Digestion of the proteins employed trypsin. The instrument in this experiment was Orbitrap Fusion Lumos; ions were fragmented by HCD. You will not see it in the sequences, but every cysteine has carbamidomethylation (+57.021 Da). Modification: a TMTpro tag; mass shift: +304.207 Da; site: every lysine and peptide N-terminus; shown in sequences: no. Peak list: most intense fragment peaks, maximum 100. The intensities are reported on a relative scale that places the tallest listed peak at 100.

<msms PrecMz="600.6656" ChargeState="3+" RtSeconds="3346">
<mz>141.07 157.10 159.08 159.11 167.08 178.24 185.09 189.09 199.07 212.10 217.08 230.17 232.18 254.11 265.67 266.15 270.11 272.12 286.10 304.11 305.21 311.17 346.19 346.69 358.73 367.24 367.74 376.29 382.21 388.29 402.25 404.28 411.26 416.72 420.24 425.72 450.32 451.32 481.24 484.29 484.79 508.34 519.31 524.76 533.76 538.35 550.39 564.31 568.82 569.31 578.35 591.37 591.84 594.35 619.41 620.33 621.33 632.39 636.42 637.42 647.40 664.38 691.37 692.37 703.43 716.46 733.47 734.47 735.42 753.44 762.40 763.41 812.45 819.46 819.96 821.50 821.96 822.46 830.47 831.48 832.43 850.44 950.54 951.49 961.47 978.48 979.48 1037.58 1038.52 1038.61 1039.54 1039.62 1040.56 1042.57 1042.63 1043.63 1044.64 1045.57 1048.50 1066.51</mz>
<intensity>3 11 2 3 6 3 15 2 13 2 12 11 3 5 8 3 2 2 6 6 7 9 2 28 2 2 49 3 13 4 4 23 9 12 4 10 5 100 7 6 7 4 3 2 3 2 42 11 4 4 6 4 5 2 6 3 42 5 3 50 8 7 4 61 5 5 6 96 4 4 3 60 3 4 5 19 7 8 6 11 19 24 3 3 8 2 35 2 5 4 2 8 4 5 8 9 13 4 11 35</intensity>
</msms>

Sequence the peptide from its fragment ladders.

The precursor ion (m/z 600.6656, charge 3+) has a neutral mass of 1798.975 Da.

Take water plus a proton (19.018) as the start and read the y series from the C-terminus:
y1 451.32: +432.30 = K(+304.21)
y2 550.39: +99.07 = V
y3 637.42: +87.03 = S
y4 734.47: +97.05 = P
y5 821.50: +87.03 = S
y6 950.54: +129.04 = E
y7 1037.58: +87.04 = S
What remains between the final y ion and the whole peptide (MH+)? 762.40 = a stretch that the mass alone does not identify

Start at 1.007 (a proton) and follow the b series from the N-terminus:
b1 404.28: +403.27 = V with the terminal +304.21
b2 564.31: +160.03 = C(+57.02)
b3 621.33: +57.02 = G
b4 692.37: +71.04 = A
b5 763.41: +71.04 = A
b6 850.44: +87.03 = S
b7 979.48: +129.04 = E
b8 1066.51: +87.03 = S

Peptide: VCGAASESPSVK | calculated mass: 1798.974 Da.

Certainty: near certain, 99%
Interpreted peaks: 451.32 y(1); 734.47 y(4); 692.37 b(4); 763.41 b(5); 637.42 y(3); 367.74 y(4) 2+; 621.33 b(3); 550.39 y(2); 1066.51 b(8); 979.48 b(7); 850.44 b(6); 404.28 b(1); 821.50 y(5); 832.43 b(6)-H2O; 185.09 int(SP); 199.07 int(SE-H2O); 217.08 int(SE); 1048.50 b(8)-H2O; 157.10 int(SP-CO); 564.31 b(2); 411.26 y(5) 2+; 961.47 b(7)-H2O; 664.38 a(4); 305.21 tag ion; 304.11 int(SES); 286.10 int(SES-H2O); 167.08 int(SP-H2O); 619.41 y(3)-H2O; 716.46 y(4)-H2O; 1038.52 a(8); 254.11 int(SPS-H2O); 735.42 a(5); 402.25 y(5)-H2O 2+; 951.49 a(7); 376.29 a(1); 141.07 int(AS-H2O); 950.54 y(6); 159.08 int(AS); 358.73 y(4)-H2O 2+; 272.12 int(SPS); 1037.58 y(7); 189.09 int(SE-CO)